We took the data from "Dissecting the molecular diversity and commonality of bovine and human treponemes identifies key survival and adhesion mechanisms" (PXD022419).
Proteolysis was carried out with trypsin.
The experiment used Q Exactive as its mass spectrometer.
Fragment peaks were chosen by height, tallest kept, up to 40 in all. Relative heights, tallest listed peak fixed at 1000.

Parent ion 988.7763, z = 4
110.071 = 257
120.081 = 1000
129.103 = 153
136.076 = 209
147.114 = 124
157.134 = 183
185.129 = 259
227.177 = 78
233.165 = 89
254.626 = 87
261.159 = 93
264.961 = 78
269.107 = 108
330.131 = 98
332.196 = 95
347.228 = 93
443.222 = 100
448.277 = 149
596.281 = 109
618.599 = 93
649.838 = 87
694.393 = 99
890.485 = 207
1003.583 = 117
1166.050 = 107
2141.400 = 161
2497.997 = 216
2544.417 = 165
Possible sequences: {"LAFLEAEFNKFDYLINPFHMQPGLLLDVDITSIK": 0.60}
Assignments: 110.071 is Imm-H, 120.081 is Imm-F, 129.103 is y1-H2O, 136.076 is Imm-Y, 147.114 is y1, 157.134 is a2, 185.129 is b2, 227.177 is int. LI, 233.165 is int. FL-CO, 261.159 is int. FL, 269.107 is int. HM, 330.131 is int. EAE, 332.196 is b3, 347.228 is y3, 448.277 is y4, 890.485 is y8, 1003.583 is y9